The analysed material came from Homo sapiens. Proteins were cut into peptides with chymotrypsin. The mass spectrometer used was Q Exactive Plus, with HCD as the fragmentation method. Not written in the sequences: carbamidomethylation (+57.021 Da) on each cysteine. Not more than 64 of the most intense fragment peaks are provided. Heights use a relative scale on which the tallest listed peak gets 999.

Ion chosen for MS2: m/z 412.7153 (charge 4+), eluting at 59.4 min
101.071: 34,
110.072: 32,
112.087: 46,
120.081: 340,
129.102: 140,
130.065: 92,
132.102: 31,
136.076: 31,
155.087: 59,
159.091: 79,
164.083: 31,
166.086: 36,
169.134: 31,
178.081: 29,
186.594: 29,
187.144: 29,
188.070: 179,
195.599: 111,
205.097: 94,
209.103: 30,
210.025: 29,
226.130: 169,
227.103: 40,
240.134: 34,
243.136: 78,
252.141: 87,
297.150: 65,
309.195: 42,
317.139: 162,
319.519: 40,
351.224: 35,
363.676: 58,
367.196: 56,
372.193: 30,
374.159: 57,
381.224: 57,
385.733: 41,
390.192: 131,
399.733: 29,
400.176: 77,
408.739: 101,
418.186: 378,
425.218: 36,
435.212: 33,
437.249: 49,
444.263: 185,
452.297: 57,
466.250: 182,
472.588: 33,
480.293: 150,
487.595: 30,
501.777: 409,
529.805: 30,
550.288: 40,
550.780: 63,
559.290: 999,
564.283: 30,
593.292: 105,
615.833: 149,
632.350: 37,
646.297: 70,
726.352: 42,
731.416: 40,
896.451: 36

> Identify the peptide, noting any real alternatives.
1. RCTIDDRVTRVAW 99%

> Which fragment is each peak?
112.087 imm R-NH3 | 159.091 imm W | 205.097 y1 | 317.139 b2 | 390.192 a3 | 400.176 b3-H2O | 418.186 b3 | 425.218 b10^3 | 444.263 y7^2 | 501.777 y8^2 | 550.288 y9-H2O^2 | 550.780 y9-NH3^2 | 559.290 y9^2 | 615.833 y10^2 | 632.350 y5 | 646.297 b5 | 731.416 y6

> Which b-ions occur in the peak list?
b2, b3, b5 and b10.

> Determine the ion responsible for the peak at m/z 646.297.
The peak at m/z 646.297 is b5: the first 5 residues (RCTID), charge 1+.